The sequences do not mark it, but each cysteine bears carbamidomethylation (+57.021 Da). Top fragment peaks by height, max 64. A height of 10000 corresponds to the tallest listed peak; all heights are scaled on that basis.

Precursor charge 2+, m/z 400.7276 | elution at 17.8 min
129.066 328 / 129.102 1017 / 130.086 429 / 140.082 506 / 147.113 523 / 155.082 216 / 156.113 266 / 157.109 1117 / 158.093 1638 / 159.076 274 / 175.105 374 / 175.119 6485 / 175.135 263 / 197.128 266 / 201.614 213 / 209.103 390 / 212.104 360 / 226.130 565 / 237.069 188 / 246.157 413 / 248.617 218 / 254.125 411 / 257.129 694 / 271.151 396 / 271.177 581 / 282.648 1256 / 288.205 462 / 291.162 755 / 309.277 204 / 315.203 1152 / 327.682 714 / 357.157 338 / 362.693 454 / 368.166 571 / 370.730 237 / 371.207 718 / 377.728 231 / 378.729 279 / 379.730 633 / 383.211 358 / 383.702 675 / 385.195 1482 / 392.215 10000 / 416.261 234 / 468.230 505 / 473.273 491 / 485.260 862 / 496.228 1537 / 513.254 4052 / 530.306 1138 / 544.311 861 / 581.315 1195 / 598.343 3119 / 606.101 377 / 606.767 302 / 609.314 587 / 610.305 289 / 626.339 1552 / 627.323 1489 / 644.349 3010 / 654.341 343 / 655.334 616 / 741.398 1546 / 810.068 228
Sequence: RGGGGGAIR, leaning, 70%; alternatively other, doubtful, 30%
Fragment annotation: 129.066 GA internal, 157.109 y1-H2O, 158.093 y1-NH3, 175.119 y1, 248.617 b7-NH3++, 254.125 b3-NH3, 257.129 b7++, 271.151 b3, 271.177 y2-NH3, 288.205 y2, 368.166 b5-NH3, 385.195 b5, 392.215 precursor-NH3++, 416.261 y4, 485.260 a7, 496.228 b7-NH3, 513.254 b7, 530.306 y6, 598.343 a8, 609.314 b8-NH3, 626.339 b8, 627.323 y8-NH3, 644.349 y8

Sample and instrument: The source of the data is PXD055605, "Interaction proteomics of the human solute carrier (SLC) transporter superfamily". Sample: Homo sapiens. The sample: strain: HEK 293 Jump In T-REx; material: cells; genotype: overexpression of strep-HA-tagged SLC15A3; treatment: doxycycline induction; dose: 1 µg/mL doxycycline; time: 24 h induction; medium: high-glucose DMEM with 10% FBS; extract: StrepTactin affinity purification. Digest: trypsin. Fragment spectra were generated by HCD and measured on Q Exactive.